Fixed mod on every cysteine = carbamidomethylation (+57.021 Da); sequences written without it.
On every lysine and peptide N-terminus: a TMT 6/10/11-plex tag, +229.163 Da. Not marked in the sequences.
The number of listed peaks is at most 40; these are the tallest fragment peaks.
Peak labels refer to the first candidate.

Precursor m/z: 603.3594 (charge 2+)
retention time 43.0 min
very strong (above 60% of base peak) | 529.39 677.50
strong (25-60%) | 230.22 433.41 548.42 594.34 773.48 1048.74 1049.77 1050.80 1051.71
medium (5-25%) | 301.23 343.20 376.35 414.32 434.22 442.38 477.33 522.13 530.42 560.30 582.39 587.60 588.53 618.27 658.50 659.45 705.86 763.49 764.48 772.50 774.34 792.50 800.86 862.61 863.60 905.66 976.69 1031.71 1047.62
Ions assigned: 529.39 b3, 677.50 y4, 548.42 y3, 594.34 parent-H2O²⁺, 905.66 y6, 658.50 b4, 792.50 y5, 301.23 b1, 376.35 y1, 414.32 b2, 477.33 y2
Peptide call: ALDEATK
Conf.: high, 90%
Also possible: nothing close
Modifications: only the fixed ones; Precursor error: -2.2 ppm; Intensity explained: 43%

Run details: Species sampled: Mus musculus. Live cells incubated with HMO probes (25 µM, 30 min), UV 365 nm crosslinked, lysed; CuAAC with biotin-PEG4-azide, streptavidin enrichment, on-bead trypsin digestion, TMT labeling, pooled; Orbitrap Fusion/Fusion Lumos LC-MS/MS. Conditions of this sample: strain: RAW 264.7; material: macrophage cells; extract: streptavidin enrichment of probe-crosslinked proteins. Digestion was done with trypsin. Fragmentation technique: CID. Expect fragment mass errors of up to 0.5 m/z.